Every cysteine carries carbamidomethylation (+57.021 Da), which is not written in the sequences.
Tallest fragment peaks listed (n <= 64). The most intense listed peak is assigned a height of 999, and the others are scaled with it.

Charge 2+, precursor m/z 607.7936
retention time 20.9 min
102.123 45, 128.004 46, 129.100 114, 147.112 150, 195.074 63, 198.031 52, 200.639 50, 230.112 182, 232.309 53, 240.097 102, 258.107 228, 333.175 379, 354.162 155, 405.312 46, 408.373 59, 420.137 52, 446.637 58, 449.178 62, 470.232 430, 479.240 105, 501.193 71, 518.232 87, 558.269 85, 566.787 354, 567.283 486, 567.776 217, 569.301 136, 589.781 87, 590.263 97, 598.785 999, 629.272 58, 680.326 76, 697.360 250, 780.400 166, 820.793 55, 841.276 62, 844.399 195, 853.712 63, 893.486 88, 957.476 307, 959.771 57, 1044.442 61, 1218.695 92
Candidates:
* QELM[Oxidation]QVHGEK (99%)
Molecular formula: C50H83N15O18S
Calculated mass: 1213.5761 Da
Protein: Golgin subfamily A member 3 (GOLGA3, Q08378)
Location: 885-894
Species: Homo sapiens
Annotation: y1-H2O 129.100, y1 147.112, a2 230.112, b2-H2O 240.097, b2 258.107, y3 333.175, b3-NH3 354.162, y4 470.232, y8²⁺ 479.240, b4-NH3 501.193, y5 569.301, parent-H2O²⁺ 598.785, y6-NH3 680.326, y6 697.360, y7-CH4SO 780.400, y7 844.399, y8 957.476

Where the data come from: The sample comes from Homo sapiens. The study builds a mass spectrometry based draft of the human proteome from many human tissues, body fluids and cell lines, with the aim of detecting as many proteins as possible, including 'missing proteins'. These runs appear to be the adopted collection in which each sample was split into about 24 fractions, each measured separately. Proteolysis: trypsin. Ions fragmented via HCD.